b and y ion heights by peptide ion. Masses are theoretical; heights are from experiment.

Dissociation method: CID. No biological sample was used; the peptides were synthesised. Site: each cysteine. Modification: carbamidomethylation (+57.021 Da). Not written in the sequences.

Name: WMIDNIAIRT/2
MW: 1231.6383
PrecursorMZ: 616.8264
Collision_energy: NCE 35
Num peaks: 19
276.167 21 y(2)+
318.127 20 b(2)+
389.251 10 y(3)+
401.725 2 y(7)++
431.211 5 b(3)+
458.267 1 y(8)++
460.288 28 y(4)+
546.238 11 b(4)+
557.297 100 b(9)++
573.372 16 y(5)+
660.281 3 b(5)+
687.415 11 y(6)+
773.365 7 b(6)+
802.442 27 y(7)+
844.402 6 b(7)+
915.526 58 y(8)+
957.486 15 b(8)+
1046.566 5 y(9)+
1113.587 5 b(9)+

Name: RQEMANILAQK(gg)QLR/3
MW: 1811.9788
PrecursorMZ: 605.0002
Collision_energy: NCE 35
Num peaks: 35
175.119 5 y(1)+
285.167 2 b(2)+
288.203 12 y(2)+
308.647 3 b(5)++
329.703 3 y(4)++
365.669 9 b(6)++
393.733 7 y(5)++
414.210 6 b(3)+
416.262 37 y(3)+
422.211 50 b(7)++
429.251 37 y(6)++
478.753 16 b(8)++
485.793 22 y(7)++
514.271 10 b(9)++
542.335 6 y(8)++
545.250 9 b(4)+
578.301 5 b(10)++
599.357 2 y(9)++
616.287 10 b(5)+
634.875 2 y(10)++
658.399 45 y(4)+
699.370 6 b(11)++
700.396 7 y(11)++
730.330 68 b(6)+
763.399 7 b(12)++
764.917 2 y(12)++
786.458 55 y(5)+
819.941 30 b(13)++
828.946 2 y(13)++
843.414 85 b(7)+
857.495 100 y(6)+
956.498 36 b(8)+
970.579 24 y(7)+
1027.535 16 b(9)+
1155.594 7 b(10)+

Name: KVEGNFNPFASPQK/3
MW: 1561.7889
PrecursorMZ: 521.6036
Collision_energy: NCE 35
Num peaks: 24
228.171 2 b(2)+
264.642 2 b(5)++
339.184 1 y(6)++
357.213 3 b(3)+
372.224 18 y(3)+
387.711 100 y(7)++
395.198 19 b(7)++
414.235 2 b(4)+
443.725 15 b(8)++
444.732 14 y(8)++
459.256 25 y(4)+
528.278 2 b(5)+
530.293 31 y(5)+
552.777 20 b(10)++
575.288 3 y(10)++
596.293 6 b(11)++
603.799 2 y(11)++
668.320 30 y(12)++
675.346 14 b(6)+
677.362 12 y(6)+
708.849 6 b(13)++
717.854 2 y(13)++
774.414 20 y(7)+
789.389 33 b(7)+